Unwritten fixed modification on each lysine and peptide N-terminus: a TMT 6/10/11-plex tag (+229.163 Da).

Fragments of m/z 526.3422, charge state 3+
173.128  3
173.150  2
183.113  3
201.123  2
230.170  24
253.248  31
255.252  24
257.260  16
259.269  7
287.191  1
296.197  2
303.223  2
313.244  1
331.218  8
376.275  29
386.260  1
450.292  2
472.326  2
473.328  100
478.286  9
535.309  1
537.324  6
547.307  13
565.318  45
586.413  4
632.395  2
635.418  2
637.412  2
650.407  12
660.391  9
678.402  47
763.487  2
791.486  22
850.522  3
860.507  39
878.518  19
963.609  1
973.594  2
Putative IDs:
1) TFSLLSLLPK, 99%
Molecular formula: C70[13C]8H131N13[15N]2O18 | Calculated mass: 1576.0006 Da | Precursor mass error: +2.7 ppm | Backbone bonds with an ion: 9 of 9 | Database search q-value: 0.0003 | Measured neutral mass: 1576.005 Da | Order not shown by the fragments: none
Interpreted peaks: 173.128 internal SL-CO | 183.113 internal SL-H2O | 201.123 internal SL | 230.170 cleaved tag | 303.223 a1 | 331.218 b1 | 376.275 y1 | 450.292 a2 | 473.328 y2 | 478.286 b2 | 537.324 a3 | 547.307 b3-H2O | 565.318 b3 | 586.413 y3 | 650.407 a4 | 660.391 b4-H2O | 678.402 b4 | 763.487 a5 | 791.486 b5 | 850.522 a6 | 860.507 b6-H2O | 878.518 b6 | 973.594 b7-H2O

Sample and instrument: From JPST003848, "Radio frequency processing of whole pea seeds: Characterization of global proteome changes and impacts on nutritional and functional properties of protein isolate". Biological source: Lathyrus oleraceus subsp. oleraceus. Sample details: material: seed protein isolate. The digesting enzyme was trypsin. The peptides were measured on Q Exactive.